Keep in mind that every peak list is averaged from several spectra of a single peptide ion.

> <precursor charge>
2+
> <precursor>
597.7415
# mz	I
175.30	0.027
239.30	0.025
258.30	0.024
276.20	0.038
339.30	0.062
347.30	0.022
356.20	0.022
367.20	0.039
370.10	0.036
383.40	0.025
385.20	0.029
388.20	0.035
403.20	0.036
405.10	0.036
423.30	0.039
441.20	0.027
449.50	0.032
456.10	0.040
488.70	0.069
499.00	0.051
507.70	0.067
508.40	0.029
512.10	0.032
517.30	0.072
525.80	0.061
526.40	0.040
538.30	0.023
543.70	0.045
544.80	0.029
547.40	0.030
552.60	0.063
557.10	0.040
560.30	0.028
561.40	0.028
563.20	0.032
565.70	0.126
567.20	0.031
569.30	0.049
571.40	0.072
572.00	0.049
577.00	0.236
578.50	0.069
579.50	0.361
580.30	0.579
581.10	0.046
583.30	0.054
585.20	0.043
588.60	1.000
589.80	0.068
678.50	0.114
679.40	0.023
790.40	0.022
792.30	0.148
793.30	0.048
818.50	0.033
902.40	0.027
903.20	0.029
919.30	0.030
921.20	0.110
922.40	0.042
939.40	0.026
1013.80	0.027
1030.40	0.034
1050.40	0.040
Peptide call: GSEENTGDEEK
Match probability: 99%
Alternative assignments: none close
From protein: Ankyrin repeat-containing protein P16F5.05c (SPBP16F5.05c, Q9HFE7)
Order taken from the database: G1-S2, G7-D8, E10-K11
Fragment ions: y2 at 276.20, y3 at 405.10, y5 at 577.00, y6 at 678.50, y7 at 792.30, y8 at 921.20, y9 at 1050.40, b4 at 403.20, b5 at 517.30, b8 at 790.40, b9 at 919.30, b4-H2O at 385.20, b10-H2O at 1030.40, prec-H2O(2+) at 588.60, y6 M+1 at 679.40, y7 M+1 at 793.30

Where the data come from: The sample comes from Schizosaccharomyces pombe. Fragmentation was done with CID. MS2 resolution: low (0.5 m/z tolerance).